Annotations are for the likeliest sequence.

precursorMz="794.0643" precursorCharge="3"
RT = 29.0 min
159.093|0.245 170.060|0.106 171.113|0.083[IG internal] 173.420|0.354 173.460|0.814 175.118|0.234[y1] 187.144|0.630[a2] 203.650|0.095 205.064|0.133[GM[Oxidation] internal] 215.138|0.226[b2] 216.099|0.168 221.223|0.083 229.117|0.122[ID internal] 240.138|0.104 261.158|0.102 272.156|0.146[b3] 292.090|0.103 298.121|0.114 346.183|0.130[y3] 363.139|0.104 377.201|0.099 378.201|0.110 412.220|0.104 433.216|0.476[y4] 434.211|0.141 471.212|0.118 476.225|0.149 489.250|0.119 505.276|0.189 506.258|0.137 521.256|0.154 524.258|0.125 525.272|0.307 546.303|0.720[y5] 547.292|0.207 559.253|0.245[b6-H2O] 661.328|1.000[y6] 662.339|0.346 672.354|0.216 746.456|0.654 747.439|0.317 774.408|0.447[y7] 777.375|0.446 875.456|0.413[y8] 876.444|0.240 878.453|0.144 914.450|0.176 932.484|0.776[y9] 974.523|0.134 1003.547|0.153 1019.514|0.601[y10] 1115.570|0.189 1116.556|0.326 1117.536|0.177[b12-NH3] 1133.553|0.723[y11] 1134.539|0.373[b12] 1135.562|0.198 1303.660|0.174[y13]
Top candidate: TIGM[Oxidation]SALQGTTGLNSGTIDLSGNR, 0.99
Modifications: oxidation on M4; Monoisotopic mass: 2379.1700 Da; Precursor mass error: +0.4 ppm; Bond coverage: 14 of 23; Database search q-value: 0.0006

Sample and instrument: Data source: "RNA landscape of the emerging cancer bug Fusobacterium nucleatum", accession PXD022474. The sample originates from Fusobacterium nucleatum subsp. nucleatum ATCC 23726. Experimental condition: strain: ATCC 23726. The protein sample was treated with trypsin for digestion. Spectra were recorded on Orbitrap Fusion using HCD fragmentation.